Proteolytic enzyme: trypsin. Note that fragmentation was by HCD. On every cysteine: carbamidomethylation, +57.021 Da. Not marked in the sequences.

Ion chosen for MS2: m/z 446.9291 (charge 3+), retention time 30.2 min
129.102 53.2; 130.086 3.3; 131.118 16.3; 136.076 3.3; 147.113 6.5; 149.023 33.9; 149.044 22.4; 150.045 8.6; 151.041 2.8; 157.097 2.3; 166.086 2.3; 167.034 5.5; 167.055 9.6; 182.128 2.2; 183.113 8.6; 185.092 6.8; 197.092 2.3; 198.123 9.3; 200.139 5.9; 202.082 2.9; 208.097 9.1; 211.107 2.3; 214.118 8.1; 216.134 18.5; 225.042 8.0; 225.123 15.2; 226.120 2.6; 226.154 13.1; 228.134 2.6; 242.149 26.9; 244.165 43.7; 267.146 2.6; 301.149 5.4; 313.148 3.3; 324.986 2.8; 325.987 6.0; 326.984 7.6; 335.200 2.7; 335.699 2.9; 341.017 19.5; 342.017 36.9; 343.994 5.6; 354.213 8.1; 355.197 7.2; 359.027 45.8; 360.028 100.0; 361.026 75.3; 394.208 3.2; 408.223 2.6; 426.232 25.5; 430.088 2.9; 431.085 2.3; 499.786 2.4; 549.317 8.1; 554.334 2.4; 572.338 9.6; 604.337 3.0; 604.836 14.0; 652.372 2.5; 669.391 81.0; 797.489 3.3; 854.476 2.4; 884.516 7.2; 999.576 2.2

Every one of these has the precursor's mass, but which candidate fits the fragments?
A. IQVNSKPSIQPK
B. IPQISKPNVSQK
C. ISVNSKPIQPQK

A.

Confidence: high
Annotated peaks: 147.113 [y1] | 244.165 [y2] | 572.338 [y5] | 669.391 [y6] | 335.200 [y6²⁺] | 797.489 [y7] | 884.516 [y8] | 499.786 [y9²⁺] | 549.317 [y10²⁺] | 242.149 [b2] | 335.699 [b6²⁺] | 854.476 [b8] | 129.102 [y1-H2O] | 130.086 [y1-NH3] | 226.154 [y2-H2O] | 354.213 [y3-H2O] | 355.197 [y3-NH3] | 554.334 [y5-H2O] | 604.337 [y11-H2O²⁺] | 604.836 [y11-NH3²⁺] | 225.123 [b2-NH3] | 652.372 [b6-H2O] | 301.149 [int. VNS] | 426.232 [int. PSIQ]